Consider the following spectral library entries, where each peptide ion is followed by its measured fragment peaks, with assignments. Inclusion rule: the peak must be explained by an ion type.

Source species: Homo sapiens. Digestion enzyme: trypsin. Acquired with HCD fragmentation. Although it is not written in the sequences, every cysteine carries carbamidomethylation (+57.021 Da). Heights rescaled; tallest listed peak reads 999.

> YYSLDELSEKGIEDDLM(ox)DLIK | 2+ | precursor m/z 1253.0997
<p m="136.075" h="624"/> (immonium Y)
<p m="147.112" h="276"/> (y1)
<p m="245.076" h="213"/> (internal-DE)
<p m="260.196" h="504"/> (y2)
<p m="299.138" h="999"/> (a2)
<p m="316.150" h="286"/> (internal-SLD)
<p m="327.133" h="734"/> (b2)
<p m="358.160" h="370"/> (internal-LDE)
<p m="373.280" h="318"/> (y3)
<p m="376.152" h="330"/> (internal-DLM(ox))
<p m="396.154" h="667"/> (b3-H2O)
<p m="414.164" h="787"/> (b3)
<p m="445.191" h="416"/> (internal-SLDE)
<p m="479.212" h="229"/> (internal-YSLD)
<p m="488.307" h="244"/> (y4)
<p m="509.239" h="200"/> (b4-H2O)
<p m="635.342" h="257"/> (y5)
<p m="642.273" h="254"/> (b5)
<p m="684.428" h="199"/> (y6-CH4SO)
<p m="748.423" h="284"/> (y6)
<p m="799.451" h="234"/> (y7-CH4SO)
<p m="884.401" h="203"/> (b7)
<p m="978.475" h="197"/> (y8)
<p m="1107.515" h="218"/> (y9)
<p m="1213.628" h="485"/> (y11-CH4SO)
<p m="1221.099" h="355"/> (precursor-CH4SO²⁺)
<p m="1221.599" h="755"/> (precursor-CH4SO²⁺ M+1)
<p m="1277.626" h="502"/> (y11)
<p m="1285.587" h="207"/> (b11)
<p m="1341.719" h="328"/> (y12-CH4SO)
<p m="1405.711" h="245"/> (y12)
<p m="1557.796" h="335"/> (y14-CH4SO)
<p m="1621.786" h="324"/> (y14)
<p m="1734.860" h="269"/> (y15)
<p m="1757.754" h="214"/> (b15)
Probability: 99%

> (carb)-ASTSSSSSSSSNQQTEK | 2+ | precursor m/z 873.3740
<p m="115.050" h="273"/> (b1)
<p m="147.113" h="275"/> (y1)
<p m="184.071" h="114"/> (b2-H2O)
<p m="202.082" h="167"/> (b2)
<p m="257.124" h="107"/> (internal-QQ)
<p m="276.156" h="210"/> (y2)
<p m="285.119" h="749"/> (b3-H2O)
<p m="303.130" h="292"/> (b3)
<p m="372.151" h="999"/> (b4-H2O)
<p m="377.203" h="584"/> (y3)
<p m="390.161" h="374"/> (b4)
<p m="459.182" h="516"/> (b5-H2O)
<p m="477.196" h="108"/> (b5)
<p m="505.260" h="177"/> (y4)
<p m="546.217" h="317"/> (b6-H2O)
<p m="633.249" h="206"/> (b7-H2O)
<p m="633.317" h="200"/> (y5)
<p m="747.362" h="150"/> (y6)
<p m="816.352" h="117"/> (y16²⁺)
<p m="834.395" h="303"/> (y7)
<p m="921.426" h="526"/> (y8)
<p m="1008.460" h="671"/> (y9)
<p m="1095.490" h="643"/> (y10)
<p m="1182.521" h="702"/> (y11)
<p m="1269.555" h="542"/> (y12)
<p m="1339.561" h="102"/> (y13-NH3)
<p m="1356.586" h="486"/> (y13)
<p m="1443.621" h="243"/> (y14)
Probability: 99%

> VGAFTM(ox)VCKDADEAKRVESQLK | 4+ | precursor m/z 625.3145
<p m="120.080" h="462"/> (immonium F)
<p m="129.102" h="908"/> (a2)
<p m="130.086" h="299"/> (y1-NH3)
<p m="147.113" h="582"/> (y1)
<p m="157.097" h="947"/> (b2)
<p m="228.134" h="296"/> (b3)
<p m="260.196" h="283"/> (y2)
<p m="276.134" h="213"/> (internal-GAF)
<p m="377.181" h="206"/> (internal-GAFT)
<p m="529.819" h="210"/> (y9²⁺)
<p m="594.340" h="510"/> (y10²⁺)
<p m="674.999" h="194"/> (y17³⁺)
<p m="708.684" h="405"/> (y18³⁺)
<p m="736.373" h="377"/> (y13-NH3²⁺)
<p m="744.884" h="363"/> (y13²⁺)
<p m="757.707" h="500"/> (y19³⁺)
<p m="800.393" h="889"/> (y21³⁺)
<p m="808.933" h="516"/> (y14²⁺)
<p m="888.946" h="999"/> (y15²⁺)
<p m="938.481" h="814"/> (y16²⁺)
<p m="979.998" h="335"/> (y17-CH4SO²⁺)
<p m="980.503" h="443"/> (y17-CH4SO²⁺ M+1)
<p m="1012.002" h="381"/> (y17²⁺)
<p m="1030.522" h="234"/> (y18-CH4SO²⁺)
<p m="1062.520" h="263"/> (y18²⁺)
Probability: 99%

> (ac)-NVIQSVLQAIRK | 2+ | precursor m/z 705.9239
<p m="129.065" h="54"/> (a1)
<p m="228.134" h="698"/> (a2)
<p m="238.119" h="114"/> (b2-H2O)
<p m="242.149" h="45"/> (internal-IQ)
<p m="256.129" h="999"/> (b2)
<p m="303.214" h="44"/> (y2)
<p m="341.218" h="70"/> (a3)
<p m="369.212" h="180"/> (b3)
<p m="416.299" h="37"/> (y3)
<p m="487.337" h="64"/> (y4)
<p m="513.314" h="46"/> (y9-NH3²⁺)
<p m="521.824" h="68"/> (y9²⁺)
<p m="566.297" h="60"/> (b5-H2O)
<p m="578.365" h="172"/> (y10²⁺)
<p m="615.394" h="121"/> (y5)
<p m="627.903" h="49"/> (y11²⁺)
<p m="728.479" h="192"/> (y6)
<p m="827.551" h="151"/> (y7)
<p m="914.578" h="443"/> (y8)
<p m="1042.637" h="620"/> (y9)
<p m="1155.718" h="436"/> (y10)
Probability: 99%